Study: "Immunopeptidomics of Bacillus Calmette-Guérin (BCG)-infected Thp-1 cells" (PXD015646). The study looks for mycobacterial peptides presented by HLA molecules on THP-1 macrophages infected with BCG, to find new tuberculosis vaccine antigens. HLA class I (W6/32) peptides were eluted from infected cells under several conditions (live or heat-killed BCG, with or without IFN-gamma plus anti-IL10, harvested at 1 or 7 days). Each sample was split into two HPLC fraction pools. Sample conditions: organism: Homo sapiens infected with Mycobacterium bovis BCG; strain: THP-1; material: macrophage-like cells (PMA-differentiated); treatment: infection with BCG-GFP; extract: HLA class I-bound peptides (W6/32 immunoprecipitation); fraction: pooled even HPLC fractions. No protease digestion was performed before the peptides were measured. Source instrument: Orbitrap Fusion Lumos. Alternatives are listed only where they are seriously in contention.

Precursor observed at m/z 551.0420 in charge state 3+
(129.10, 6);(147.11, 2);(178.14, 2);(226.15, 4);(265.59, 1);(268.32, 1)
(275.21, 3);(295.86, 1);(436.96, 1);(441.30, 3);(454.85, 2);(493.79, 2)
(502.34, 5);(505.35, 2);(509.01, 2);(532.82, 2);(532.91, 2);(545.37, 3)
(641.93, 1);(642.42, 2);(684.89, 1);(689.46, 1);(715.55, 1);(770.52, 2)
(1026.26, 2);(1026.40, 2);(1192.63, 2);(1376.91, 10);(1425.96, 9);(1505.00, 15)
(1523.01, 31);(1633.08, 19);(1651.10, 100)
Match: KPKVTKAKKAAPKKK, probability 0.90
Elemental formula: C76H143N23O17
Error: +0.6 ppm
Intensity explained: 79%
Bonds covered: 6 of 14
From protein: Histone H1.3 (H1-3, P16402)
Order not shown by the fragments: K3-K8, A10-K13
Fragment assignments: {"129.10": "y1-H2O", "147.11": "y1", "226.15": "b2", "275.21": "y2", "441.30": "b8²⁺", "505.35": "b9²⁺", "545.37": "precursor-NH3³⁺", "642.42": "y6", "770.52": "y7", "1376.91": "b13", "1425.96": "y13", "1505.00": "b14", "1523.01": "y14", "1651.10": "precursor"}